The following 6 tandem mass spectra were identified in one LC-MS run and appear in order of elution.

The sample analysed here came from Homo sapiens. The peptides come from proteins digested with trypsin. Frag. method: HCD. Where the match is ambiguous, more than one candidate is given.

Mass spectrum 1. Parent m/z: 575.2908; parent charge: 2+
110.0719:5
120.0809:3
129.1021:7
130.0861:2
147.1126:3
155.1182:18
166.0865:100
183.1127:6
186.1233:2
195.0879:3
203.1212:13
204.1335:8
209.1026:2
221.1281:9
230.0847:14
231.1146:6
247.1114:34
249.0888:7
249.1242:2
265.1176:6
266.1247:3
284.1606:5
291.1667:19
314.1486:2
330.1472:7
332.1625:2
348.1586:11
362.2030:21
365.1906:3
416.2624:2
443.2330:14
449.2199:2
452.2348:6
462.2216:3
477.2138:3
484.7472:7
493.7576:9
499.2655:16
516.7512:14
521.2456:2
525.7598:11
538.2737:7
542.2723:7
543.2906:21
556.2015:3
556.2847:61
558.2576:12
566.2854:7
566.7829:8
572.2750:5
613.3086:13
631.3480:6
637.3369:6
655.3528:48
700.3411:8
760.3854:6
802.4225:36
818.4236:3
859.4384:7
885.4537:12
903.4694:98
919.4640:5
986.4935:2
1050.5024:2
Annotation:
147.1126,y1 +K
204.1335,y2 +G
291.1667,y3 +S
362.2030,y4 +A
499.2655,y5 +H
556.2847,y6 +G
655.3528,y7 +V
802.4225,y8 +F
903.4694,y9 +T
452.2348,y9²⁺
1050.5024,y10 +M(+15.99)
525.7598,y10²⁺
247.1114,b2 +VM(+15.99)
348.1586,b3 +T
129.1021,y1-H2O
130.0861,y1-NH3
186.1233,y2-H2O
538.2737,y6-H2O
637.3369,y7-H2O
885.4537,y9-H2O
443.2330,y9-H2O²⁺
493.7576,y10-CH4SO²⁺
516.7512,y10-H2O²⁺
183.1127,b2-CH4SO
284.1606,b3-CH4SO
330.1472,b3-H2O
477.2138,b4-H2O
543.2906,precursor-CH4SO²⁺
566.2854,precursor-H2O²⁺
566.7829,precursor-NH3²⁺
195.0879,int(GH)
209.1026,int(HA)
221.1281,int(TF-CO)
231.1146,int(TF-H2O)
249.0888,int(M(+15.99)T)
249.1242,int(TF)
266.1247,int(GHA)
365.1906,int(VGHA)
110.0719,H immonium
120.0809,F immonium
Ranking:
- VM(+15.99)TFVGHASGK (0.99)
Calculated mass: 1148.5648 Da
Organism: Homo sapiens

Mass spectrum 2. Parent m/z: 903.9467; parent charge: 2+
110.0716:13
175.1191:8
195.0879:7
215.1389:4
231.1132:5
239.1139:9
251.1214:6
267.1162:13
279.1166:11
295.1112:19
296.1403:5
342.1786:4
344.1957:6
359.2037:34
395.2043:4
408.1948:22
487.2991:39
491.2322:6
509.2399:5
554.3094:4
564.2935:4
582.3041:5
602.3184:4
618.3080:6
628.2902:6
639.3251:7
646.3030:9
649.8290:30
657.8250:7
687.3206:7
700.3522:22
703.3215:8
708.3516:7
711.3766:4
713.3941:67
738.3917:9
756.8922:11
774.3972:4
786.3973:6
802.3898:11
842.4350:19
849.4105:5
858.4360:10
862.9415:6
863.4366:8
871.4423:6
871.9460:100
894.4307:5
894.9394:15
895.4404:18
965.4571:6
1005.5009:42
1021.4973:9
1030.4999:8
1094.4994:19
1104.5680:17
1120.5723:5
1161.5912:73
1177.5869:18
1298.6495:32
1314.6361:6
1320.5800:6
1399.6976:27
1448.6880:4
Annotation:
175.1191,y1 +R
359.2037,y3 +PS
487.2991,y4 +K
713.3941,y6 +PE
842.4350,y7 +E
1005.5009,y8 +Y
1104.5680,y9 +V
1161.5912,y10 +G
1298.6495,y11 +H
649.8290,y11²⁺
1399.6976,y12 +T
700.3522,y12²⁺
756.8922,y13²⁺ +I
295.1112,b2 +M(+15.99)F
408.1948,b3 +I
509.2399,b4 +T
646.3030,b5 +H
703.3215,b6 +G
802.3898,b7 +V
965.4571,b8 +Y
1094.4994,b9 +E
1448.6880,b12 +PEK
342.1786,y3-NH3
231.1132,b2-CH4SO
344.1957,b3-CH4SO
491.2322,b4-H2O
582.3041,b5-CH4SO
628.2902,b5-H2O
639.3251,b6-CH4SO
738.3917,b7-CH4SO
1030.4999,b9-CH4SO
267.1162,a2
618.3080,a5
774.3972,a7
871.9460,precursor-CH4SO²⁺
894.9394,precursor-H2O²⁺
895.4404,precursor-NH3²⁺
195.0879,int(HG)
215.1389,int(IT)
239.1139,int(TH)
395.2043,int(THGV)
110.0716,H immonium
Ranking:
- M(+15.99)FITHGVYEPEKPSR (0.99)
Calculated mass: 1805.8771 Da
Organism: Homo sapiens

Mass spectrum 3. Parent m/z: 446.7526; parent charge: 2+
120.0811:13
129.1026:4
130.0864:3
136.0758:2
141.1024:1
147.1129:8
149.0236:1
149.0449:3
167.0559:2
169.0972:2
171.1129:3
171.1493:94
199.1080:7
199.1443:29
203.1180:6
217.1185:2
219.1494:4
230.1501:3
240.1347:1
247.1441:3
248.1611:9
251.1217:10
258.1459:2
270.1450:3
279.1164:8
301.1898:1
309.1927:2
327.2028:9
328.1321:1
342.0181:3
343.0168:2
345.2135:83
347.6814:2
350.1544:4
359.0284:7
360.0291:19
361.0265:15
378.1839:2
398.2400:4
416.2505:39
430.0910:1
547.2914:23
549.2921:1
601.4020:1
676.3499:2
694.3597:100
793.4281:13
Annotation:
147.1129,y1 +K
248.1611,y2 +T
345.2135,y3 +P
416.2505,y4 +A
547.2914,y5 +M
694.3597,y6 +F
347.6814,y6²⁺
793.4281,y7 +V
199.1443,b2 +VV
129.1026,y1-H2O
130.0864,y1-NH3
230.1501,y2-H2O
327.2028,y3-H2O
398.2400,y4-H2O
676.3499,y6-H2O
171.1493,a2
141.1024,int(AP-CO)
169.0972,int(AP)
171.1129,int(PT-CO)
199.1080,int(PT)
219.1494,int(VF-CO)
247.1441,int(VF)
251.1217,int(FM-CO)
270.1450,int(APT)
279.1164,int(FM)
350.1544,int(FMA)
378.1839,int(VFM)
120.0811,F immonium
Ranking:
- VVFMAPTK (0.99)
Calculated mass: 891.4888 Da
Organism: Homo sapiens

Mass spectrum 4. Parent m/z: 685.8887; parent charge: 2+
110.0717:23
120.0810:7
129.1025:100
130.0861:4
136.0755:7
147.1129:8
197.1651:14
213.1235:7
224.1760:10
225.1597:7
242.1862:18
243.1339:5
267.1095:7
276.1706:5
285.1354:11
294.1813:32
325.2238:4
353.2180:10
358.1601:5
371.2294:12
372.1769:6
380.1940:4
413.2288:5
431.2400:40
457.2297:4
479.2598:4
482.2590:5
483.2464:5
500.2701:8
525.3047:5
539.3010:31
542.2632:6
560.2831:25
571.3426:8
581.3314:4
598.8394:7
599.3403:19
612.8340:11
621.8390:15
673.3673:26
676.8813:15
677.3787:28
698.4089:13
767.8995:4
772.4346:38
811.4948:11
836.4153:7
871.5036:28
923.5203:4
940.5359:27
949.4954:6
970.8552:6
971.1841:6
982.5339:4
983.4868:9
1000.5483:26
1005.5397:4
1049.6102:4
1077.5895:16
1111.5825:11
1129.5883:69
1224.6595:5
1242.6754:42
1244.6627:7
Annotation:
147.1129,y1 +K
294.1813,y2 +F
431.2400,y3 +H
560.2831,y4 +E
673.3673,y5 +I
772.4346,y6 +V
871.5036,y7 +V
1000.5483,y8 +E
1129.5883,y9 +E
1242.6754,y10 +L
621.8390,y10²⁺
242.1862,b2 +KL
371.2294,b3 +E
500.2701,b4 +E
599.3403,b5 +V
698.4089,b6 +V
811.4948,b7 +I
940.5359,b8 +E
1077.5895,b9 +H
539.3010,b9²⁺
1224.6595,b10 +F
612.8340,b10²⁺
129.1025,y1-H2O
130.0861,y1-NH3
276.1706,y2-H2O
413.2288,y3-H2O
982.5339,y8-H2O
1111.5825,y9-H2O
224.1760,b2-H2O
225.1597,b2-NH3
353.2180,b3-H2O
482.2590,b4-H2O
483.2464,b4-NH3
581.3314,b5-H2O
571.3426,a5
676.8813,precursor-H2O²⁺
677.3787,precursor-NH3²⁺
243.1339,int(LE)
267.1095,int(EH)
285.1354,int(HF)
358.1601,int(EEV)
372.1769,int(LEE)
380.1940,int(IEH)
457.2297,int(EEVV)
479.2598,int(VIEH)
110.0717,H immonium
120.0810,F immonium
Ranking:
- KLEEVVIEHFK (0.99)
Calculated mass: 1369.7606 Da
Organism: Homo sapiens

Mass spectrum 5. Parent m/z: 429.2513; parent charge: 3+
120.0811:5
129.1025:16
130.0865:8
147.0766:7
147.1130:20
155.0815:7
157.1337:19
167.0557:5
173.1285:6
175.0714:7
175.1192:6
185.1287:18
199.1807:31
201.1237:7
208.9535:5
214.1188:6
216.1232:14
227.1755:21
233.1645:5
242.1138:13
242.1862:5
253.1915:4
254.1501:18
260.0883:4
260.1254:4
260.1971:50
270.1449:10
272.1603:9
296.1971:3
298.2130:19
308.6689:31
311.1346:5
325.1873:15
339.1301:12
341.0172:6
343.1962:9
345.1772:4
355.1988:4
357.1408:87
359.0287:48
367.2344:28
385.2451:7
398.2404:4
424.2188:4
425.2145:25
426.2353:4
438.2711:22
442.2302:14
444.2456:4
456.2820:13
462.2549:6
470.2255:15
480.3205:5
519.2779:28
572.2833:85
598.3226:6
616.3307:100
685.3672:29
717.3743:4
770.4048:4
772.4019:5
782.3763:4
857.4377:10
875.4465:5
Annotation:
147.1130,y1 +K
260.1971,y2 +I
462.2549,y4 +SD
519.2779,y5 +G
616.3307,y6 +P
308.6689,y6²⁺
717.3743,y7 +T
875.4465,y9 +SA
227.1755,b2 +IL
298.2130,b3 +A
129.1025,y1-H2O
130.0865,y1-NH3
242.1862,y2-H2O
444.2456,y4-H2O
598.3226,y6-H2O
770.4048,y8-H2O
857.4377,y9-H2O
480.3205,b5-H2O
199.1807,a2
242.1138,int(PGS)
254.1501,int(ALS-H2O)
260.0883,int(GSD)
260.1254,int(SAT)
270.1449,int(ATP)
272.1603,int(ALS)
343.1962,int(ALSA)
357.1408,int(PGSD)
385.2451,int(LALS)
470.2255,int(PGSDI)
Ranking:
- ILALSATPGSDIK (0.99)
Calculated mass: 1284.7289 Da
Organism: Homo sapiens

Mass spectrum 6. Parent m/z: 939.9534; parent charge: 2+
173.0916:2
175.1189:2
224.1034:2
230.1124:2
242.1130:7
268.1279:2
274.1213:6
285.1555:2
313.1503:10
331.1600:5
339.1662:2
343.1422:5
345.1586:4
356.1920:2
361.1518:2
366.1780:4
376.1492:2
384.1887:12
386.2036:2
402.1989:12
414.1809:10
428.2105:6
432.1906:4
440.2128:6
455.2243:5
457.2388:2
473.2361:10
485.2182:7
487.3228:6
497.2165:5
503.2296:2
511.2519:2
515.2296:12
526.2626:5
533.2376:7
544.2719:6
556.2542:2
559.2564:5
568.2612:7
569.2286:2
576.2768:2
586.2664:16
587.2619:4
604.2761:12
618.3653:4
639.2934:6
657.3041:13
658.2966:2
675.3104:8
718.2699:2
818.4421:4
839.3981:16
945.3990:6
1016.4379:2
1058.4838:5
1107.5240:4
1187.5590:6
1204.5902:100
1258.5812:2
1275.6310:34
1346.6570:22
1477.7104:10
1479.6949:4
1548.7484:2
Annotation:
487.3228,y4
618.3653,y5 +M
818.4421,y7 +EA
1107.5240,y10 +SSD
1204.5902,y11 +P
1275.6310,y12 +A
1346.6570,y13 +A
1477.7104,y14 +M
1548.7484,y15 +A
173.0916,b2 +AT
331.1600,b4 +SA
402.1989,b5 +A
533.2376,b6 +M
604.2761,b7 +A
675.3104,b8 +A
1187.5590,y11-NH3
1258.5812,y12-NH3
242.1130,b3-H2O
313.1503,b4-H2O
384.1887,b5-H2O
515.2296,b6-H2O
586.2664,b7-H2O
657.3041,b8-H2O
576.2768,a7
230.1124,int(SAA)
274.1213,int(AAM)
345.1586,int(AAMA)
361.1518,int(SAAM)
Ranking:
- ATSAAMAAPSSDEAMNLIK (0.99)
Calculated mass: 1877.8863 Da
Organism: Homo sapiens